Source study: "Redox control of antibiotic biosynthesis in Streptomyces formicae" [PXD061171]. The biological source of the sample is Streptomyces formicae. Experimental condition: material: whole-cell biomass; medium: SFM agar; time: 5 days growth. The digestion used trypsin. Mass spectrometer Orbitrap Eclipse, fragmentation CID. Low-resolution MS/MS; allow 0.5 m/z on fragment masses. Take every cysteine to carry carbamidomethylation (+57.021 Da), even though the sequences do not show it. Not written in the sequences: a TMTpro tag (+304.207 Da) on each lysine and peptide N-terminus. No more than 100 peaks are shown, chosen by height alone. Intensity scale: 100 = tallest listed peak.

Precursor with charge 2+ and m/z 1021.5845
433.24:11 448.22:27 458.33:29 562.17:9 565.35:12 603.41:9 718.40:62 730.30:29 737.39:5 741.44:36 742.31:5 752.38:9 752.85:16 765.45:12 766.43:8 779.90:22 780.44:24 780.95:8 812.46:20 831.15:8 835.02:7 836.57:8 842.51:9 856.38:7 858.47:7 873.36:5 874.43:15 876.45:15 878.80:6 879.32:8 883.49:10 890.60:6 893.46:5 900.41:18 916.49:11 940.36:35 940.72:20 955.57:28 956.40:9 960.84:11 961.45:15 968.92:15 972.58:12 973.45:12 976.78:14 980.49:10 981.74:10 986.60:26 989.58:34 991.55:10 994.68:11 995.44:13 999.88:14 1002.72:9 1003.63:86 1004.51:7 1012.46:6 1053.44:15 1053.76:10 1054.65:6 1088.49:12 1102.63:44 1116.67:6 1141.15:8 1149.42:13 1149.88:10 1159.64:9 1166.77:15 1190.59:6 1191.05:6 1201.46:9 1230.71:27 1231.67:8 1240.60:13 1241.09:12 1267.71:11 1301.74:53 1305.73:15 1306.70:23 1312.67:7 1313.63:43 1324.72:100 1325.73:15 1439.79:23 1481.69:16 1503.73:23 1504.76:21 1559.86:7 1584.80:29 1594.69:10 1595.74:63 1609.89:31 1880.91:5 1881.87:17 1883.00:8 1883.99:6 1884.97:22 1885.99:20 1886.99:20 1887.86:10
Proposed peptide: QGLDGTLLGAAPADVLAR - high
Mods: only the fixed ones; Chemical formula: C83[13C]7H153N23[15N]2O28; Precursor error: +2.5 ppm; Bond coverage: 11 of 17; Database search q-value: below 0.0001; Protein: Winged helix DNA-binding domain-containing protein (KY5_3523c, A0A291QA11); Location: 13-30; Order not fixed by the main ion series: G2-L3, P12-D14, V15-R18
Peaks accounted for: 458.33 = y4; 741.44 = y7 +PAD; 812.46 = y8 +A; 883.49 = y9 +A; 940.36 = y10 +G; 1166.77 = y12 +LL; 1267.71 = y13 +T; 1324.72 = y14 +G; 1439.79 = y15 +D; 1609.89 = y17 +GL; 433.24 = b1 +Q; 603.41 = b3 +GL; 718.40 = b4 +D; 876.45 = b6 +GT; 989.58 = b7 +L; 1102.63 = b8 +L; 1159.64 = b9 +G; 1230.71 = b10 +A; 1301.74 = b11 +A; 1584.80 = b14 +PAD; 858.47 = b6-18; 972.58 = b7-17; 1012.46 = parent-18^2; 742.31 = y7+i; 1231.67 = b10+i; 1325.73 = y14+i